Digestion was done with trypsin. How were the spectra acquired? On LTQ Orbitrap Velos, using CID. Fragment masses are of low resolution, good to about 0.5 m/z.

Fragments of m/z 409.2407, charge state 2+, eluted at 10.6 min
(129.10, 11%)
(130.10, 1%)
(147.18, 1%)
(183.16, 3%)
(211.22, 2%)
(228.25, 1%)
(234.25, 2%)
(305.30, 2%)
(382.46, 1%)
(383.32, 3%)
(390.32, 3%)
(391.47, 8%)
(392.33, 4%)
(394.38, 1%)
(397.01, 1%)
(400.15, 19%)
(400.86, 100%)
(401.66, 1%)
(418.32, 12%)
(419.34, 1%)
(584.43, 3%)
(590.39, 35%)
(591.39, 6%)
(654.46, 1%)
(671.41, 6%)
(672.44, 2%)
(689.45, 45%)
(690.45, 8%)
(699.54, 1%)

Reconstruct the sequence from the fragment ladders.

Charge 2+ and m/z 409.2407 put the neutral mass of the precursor at 816.467 Da.

y ladder, starting at 19.018 for water plus a proton, read from the C-terminus:
y1 147.18: +128.16 = K/Q
y2 234.25: +87.07 = S
y3 305.30: +71.05 = A
y4 418.32: +113.02 = L/I
y6 590.39: +172.07 = possibly A + T, or D + G
y7 689.45: +99.06 = V
Intact peptide (MH+) less the final y ion: 128.02 = K/Q

Together the steps give (K/Q)V<172.07>LAS(K/Q), with each open stretch written as its mass. Any L could be I.

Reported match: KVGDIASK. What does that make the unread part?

172.07: GD, 172.048 by calculation
Whole peptide: calculated 816.471 Da, measured 816.467.

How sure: very high
Fragment matches: 147.18 y1; 234.25 y2; 305.30 y3; 418.32 y4; 590.39 y6; 689.45 y7; 584.43 b6; 129.10 y1-H2O; 211.22 b2-NH3; 383.32 b4-NH3; 419.34 y4 M+1; 591.39 y6 M+1; 690.45 y7 M+1